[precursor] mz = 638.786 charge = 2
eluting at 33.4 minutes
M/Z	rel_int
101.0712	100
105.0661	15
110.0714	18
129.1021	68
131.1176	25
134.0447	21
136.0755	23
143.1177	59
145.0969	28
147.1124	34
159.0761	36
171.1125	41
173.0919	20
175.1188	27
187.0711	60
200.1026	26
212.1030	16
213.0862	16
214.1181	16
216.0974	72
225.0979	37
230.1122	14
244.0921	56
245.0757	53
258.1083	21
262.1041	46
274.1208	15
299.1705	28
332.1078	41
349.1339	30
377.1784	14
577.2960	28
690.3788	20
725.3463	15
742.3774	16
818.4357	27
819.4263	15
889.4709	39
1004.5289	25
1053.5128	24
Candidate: GLQTENVDASQD, probability 0.99
Calculated monoisotopic mass: 1275.5579 Da
Matched intensity: 39%
Cleavages seen: 6 of 11
Protein match: Large ribosomal subunit protein eL31 (100117921, A0A7M7H4W1)
Annotated peaks: 101.0712 is imm(Q), 134.0447 is y1, 143.1177 is a2, 171.1125 is b2, 244.0921 is y2-H2O, 245.0757 is y2-NH3, 262.1041 is y2, 299.1705 is b3, 332.1078 is y3-NH3, 349.1339 is y3, 725.3463 is b7-NH3, 742.3774 is b7
Looks chimeric with: DAAQAQLTVSDR (2+), giving 175.1188 is y1, 187.0711 is b2, 258.1083 is b3, 377.1784 is y3, 577.2960 is y5, 690.3788 is y6, 818.4357 is y7, 889.4709 is y8

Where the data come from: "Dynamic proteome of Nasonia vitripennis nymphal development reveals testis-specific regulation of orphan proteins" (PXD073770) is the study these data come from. The analysed material came from Nasonia vitripennis. Digestion was done with trypsin. Instrument | Q Exactive HF.